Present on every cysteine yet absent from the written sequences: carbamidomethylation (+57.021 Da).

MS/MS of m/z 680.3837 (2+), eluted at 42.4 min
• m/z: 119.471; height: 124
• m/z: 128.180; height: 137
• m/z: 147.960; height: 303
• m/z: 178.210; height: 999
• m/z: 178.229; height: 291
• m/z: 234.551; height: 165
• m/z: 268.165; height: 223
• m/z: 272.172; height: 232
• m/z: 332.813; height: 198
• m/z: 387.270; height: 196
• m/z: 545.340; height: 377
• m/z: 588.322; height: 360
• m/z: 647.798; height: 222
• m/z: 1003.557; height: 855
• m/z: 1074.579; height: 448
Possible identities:
1. LATASEK[+114.0429]GTVIR - 90%
Modified residues: a diglycine remnant of ubiquitin on K7
Chemical formula: C57H102N18O20
Calculated mass: 1358.7518 Da
Explained intensity: 48%
From protein: WD repeat domain phosphoinositide-interacting protein 2 (WIPI2, Q9Y4P8)
Taxon: Homo sapiens
Observed mass: 1358.753 Da
Residues whose order the peaks leave open: L1-A2, S5-K7, G8-T9, V10-R12
What each peak is: y3 387.270, y5 545.340, y8 1003.557, y9 1074.579, y10(2+) 588.322, b3-18 268.165

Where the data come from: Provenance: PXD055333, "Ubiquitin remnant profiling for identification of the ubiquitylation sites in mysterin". The sample is from Homo sapiens. Experimental condition: strain: HEK293T; material: cells; genotype: mysterin wild type overexpression; extract: K-ε-GG ubiquitin remnant peptide enrichment. The digest was prepared with trypsin. Precursors were fragmented using HCD; instrument: Orbitrap Fusion Lumos.